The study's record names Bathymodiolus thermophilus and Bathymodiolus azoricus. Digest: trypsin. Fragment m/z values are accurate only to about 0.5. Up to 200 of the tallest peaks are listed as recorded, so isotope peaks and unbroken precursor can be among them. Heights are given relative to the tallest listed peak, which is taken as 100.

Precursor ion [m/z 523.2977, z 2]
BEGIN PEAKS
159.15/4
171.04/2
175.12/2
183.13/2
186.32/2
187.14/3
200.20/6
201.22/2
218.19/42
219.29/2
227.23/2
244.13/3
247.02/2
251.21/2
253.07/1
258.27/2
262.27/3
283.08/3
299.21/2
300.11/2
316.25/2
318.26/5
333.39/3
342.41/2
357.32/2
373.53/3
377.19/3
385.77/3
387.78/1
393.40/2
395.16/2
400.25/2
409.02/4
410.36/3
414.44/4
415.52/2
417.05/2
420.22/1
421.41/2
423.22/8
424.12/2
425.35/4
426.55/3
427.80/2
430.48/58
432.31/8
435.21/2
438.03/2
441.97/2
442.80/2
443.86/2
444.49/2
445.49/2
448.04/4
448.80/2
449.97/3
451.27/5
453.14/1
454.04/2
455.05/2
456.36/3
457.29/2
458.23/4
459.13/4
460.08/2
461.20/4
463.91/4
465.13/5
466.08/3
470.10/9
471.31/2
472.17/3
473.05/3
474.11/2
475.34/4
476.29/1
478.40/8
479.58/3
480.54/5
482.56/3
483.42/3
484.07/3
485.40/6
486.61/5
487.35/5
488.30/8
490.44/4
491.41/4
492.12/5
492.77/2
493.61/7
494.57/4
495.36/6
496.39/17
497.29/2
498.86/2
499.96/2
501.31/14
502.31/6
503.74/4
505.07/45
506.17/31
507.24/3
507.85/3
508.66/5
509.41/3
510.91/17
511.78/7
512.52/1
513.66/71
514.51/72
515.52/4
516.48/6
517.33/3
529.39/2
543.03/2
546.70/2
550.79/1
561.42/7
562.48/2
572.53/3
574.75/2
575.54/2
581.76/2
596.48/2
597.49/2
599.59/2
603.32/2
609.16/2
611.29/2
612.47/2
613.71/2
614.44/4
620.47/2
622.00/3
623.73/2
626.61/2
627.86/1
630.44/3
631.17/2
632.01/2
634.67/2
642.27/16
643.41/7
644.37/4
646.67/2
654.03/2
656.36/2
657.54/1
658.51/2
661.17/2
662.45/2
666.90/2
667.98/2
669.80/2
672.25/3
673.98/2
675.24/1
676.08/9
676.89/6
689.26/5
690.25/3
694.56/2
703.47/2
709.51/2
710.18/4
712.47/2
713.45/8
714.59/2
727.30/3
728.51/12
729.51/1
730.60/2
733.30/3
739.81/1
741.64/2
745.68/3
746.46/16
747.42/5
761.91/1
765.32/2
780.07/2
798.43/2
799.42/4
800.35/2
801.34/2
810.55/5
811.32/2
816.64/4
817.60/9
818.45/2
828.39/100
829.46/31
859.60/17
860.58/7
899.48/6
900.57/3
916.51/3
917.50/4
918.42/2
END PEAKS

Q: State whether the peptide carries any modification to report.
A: No, none to report.

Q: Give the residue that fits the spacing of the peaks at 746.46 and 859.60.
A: The two peaks differ by 113.14; this matches leucine or isoleucine (L/I), residue mass 113.08.

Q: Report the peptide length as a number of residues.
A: The peptide is 10 residues long.

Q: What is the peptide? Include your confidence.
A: {"SVLGKEVDAK": 0.99}

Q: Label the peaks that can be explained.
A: {"828.39": "b8+", "514.51": "precursor-H2O++", "430.48": "y8++", "218.19": "y2+", "829.46": "b8+ isotope", "859.60": "y8+", "746.46": "y7+", "728.51": "y7-H2O+", "432.31": "y4+", "713.45": "b7+", "860.58": "y8+ isotope", "899.48": "b9+", "485.40": "b5+", "747.42": "y7+ isotope", "614.44": "b6+", "159.15": "a2+", "187.14": "b2+", "900.57": "b9+ isotope", "714.59": "b7+ isotope", "729.51": "y7-H2O+ isotope"}

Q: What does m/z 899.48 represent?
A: The peak at m/z 899.48 is the ion b9+, which here means the first 9 residues (SVLGKEVDA), charge 1+.

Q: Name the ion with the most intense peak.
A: The ion at m/z 828.39 is b8+, corresponding to the first 8 residues (SVLGKEVD), charge 1+.

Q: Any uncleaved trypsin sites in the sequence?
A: Uncut after K5; total 1.

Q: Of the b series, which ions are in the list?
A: b2, b5, b6, b7, b8 and b9.